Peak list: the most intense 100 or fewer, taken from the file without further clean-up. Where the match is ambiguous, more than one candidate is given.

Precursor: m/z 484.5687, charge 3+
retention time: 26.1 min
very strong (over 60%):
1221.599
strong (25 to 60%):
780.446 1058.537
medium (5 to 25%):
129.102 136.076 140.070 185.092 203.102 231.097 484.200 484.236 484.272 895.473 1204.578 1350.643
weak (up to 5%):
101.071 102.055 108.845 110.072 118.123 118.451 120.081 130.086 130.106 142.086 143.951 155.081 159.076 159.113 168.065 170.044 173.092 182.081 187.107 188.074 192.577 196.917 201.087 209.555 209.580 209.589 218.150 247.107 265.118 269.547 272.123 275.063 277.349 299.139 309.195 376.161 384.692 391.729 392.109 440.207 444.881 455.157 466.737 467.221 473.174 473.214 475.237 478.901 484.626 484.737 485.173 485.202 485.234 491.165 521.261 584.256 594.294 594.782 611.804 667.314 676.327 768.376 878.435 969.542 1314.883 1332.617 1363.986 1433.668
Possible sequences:
* TEYYDGKTRRY (99%)
Molecular formula: C64H94N18O21 | Theoretical neutral mass: 1450.6841 Da | Precursor mass error: +0.1 ppm | Share of listed intensity explained: 63% | Protein: Activating signal cointegrator 1 complex subunit 3 (ASCC3, Q8N3C0) | Residues: 1665-1675 | Species: Homo sapiens | Measured neutral mass: 1450.684 Da
Explained peaks:
| m/z | ion |
|---|---|
| 102.055 | immonium E |
| 136.076 | immonium Y |
| 182.081 | y1 |
| 203.102 | a2 |
| 231.097 | b2 |
| 521.261 | y8-NH3²⁺ |
| 667.314 | y10-NH3²⁺ |
| 780.446 | y6 |
| 895.473 | y7 |
| 1058.537 | y8 |
| 1204.578 | y9-NH3 |
| 1221.599 | y9 |
| 1350.643 | y10 |
Likely co-fragmented peptide: AEALHAHGY/2 at m/z 484.73, with b2 201.087, b3 272.123, y3 376.161, y5 584.256, y7 768.376

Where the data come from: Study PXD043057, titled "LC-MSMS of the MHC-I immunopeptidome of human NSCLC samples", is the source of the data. The sample was obtained from Homo sapiens. Take into account that no protease digestion was applied to these peptides. Mass spectrometer used: orbitrap.